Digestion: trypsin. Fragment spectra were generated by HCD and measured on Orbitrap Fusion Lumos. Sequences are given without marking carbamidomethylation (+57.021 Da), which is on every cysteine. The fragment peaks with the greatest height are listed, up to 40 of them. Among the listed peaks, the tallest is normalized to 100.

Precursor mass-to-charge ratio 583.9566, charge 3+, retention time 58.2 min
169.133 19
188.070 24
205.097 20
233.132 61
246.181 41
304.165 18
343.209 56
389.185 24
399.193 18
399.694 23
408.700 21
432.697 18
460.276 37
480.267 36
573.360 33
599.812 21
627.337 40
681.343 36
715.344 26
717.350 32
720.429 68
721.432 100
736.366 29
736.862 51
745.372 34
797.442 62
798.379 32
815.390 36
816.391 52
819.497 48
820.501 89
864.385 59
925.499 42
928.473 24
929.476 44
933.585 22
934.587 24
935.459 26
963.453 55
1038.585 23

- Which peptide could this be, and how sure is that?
  M[+15.9949]LQYCLQGLFHPAR
Posterior probability: 99%

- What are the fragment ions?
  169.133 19 none
188.070 24 none
205.097 20 none
233.132 61 a2
246.181 41 none
304.165 18 none
343.209 56 y3
389.185 24 b3
399.193 18 none
399.694 23 none
408.700 21 none
432.697 18 none
460.276 37 none
480.267 36 y4
573.360 33 none
599.812 21 y10^2
627.337 40 y5
681.343 36 y11^2
715.344 26 none
717.350 32 none
720.429 68 none
721.432 100 none
736.366 29 none
736.862 51 y12-NH3^2
745.372 34 y12^2
797.442 62 y7
798.379 32 none
815.390 36 none
816.391 52 none
819.497 48 none
820.501 89 none
864.385 59 none
925.499 42 y8
928.473 24 none
929.476 44 none
933.585 22 none
934.587 24 none
935.459 26 none
963.453 55 none
1038.585 23 y9

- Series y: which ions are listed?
  y3, y4, y5, y7, y8, y9, y10, y11 and y12.

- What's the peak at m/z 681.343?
  Peak m/z 681.343 -> y11^2: the last 11 residues (YCLQGLFHPAR), charge 2+.

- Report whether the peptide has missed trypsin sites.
  Missed sites: 0.

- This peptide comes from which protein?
  Splicing factor 3B subunit 1 (SF3B1, O75533), residues 1246 to 1259.